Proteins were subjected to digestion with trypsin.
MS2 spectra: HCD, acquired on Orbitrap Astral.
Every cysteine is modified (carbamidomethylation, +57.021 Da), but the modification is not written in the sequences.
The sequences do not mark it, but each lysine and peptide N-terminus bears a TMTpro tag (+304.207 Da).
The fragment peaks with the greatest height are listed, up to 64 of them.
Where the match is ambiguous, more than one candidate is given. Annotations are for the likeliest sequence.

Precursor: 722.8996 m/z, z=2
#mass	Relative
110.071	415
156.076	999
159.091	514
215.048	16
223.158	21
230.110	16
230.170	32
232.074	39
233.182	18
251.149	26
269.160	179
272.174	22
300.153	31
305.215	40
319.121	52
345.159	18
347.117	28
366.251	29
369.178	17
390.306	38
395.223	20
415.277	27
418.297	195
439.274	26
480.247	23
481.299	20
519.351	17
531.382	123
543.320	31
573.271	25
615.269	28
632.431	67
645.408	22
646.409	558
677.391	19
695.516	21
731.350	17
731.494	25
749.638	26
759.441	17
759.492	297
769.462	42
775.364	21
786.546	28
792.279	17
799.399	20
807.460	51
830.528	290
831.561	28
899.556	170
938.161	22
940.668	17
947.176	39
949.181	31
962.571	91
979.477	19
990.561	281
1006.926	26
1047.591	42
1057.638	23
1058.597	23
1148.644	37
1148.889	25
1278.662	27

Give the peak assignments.
156.076 y1, 646.409 b3, 159.091 imm(W), 110.071 imm(H), 759.492 b4, 830.528 b5, 990.561 b6, 418.297 b1, 269.160 y2, 531.382 b2, 319.121 int CW-CO, 305.215 cleaved tag, 232.074 int AC, 390.306 a1, 300.153 int DIA, 347.117 int CW, 615.269 y4, 251.149 y2-H2O, 731.494 a4, 345.159 int IAC

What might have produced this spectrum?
{"LLDIACWIH": "very high"}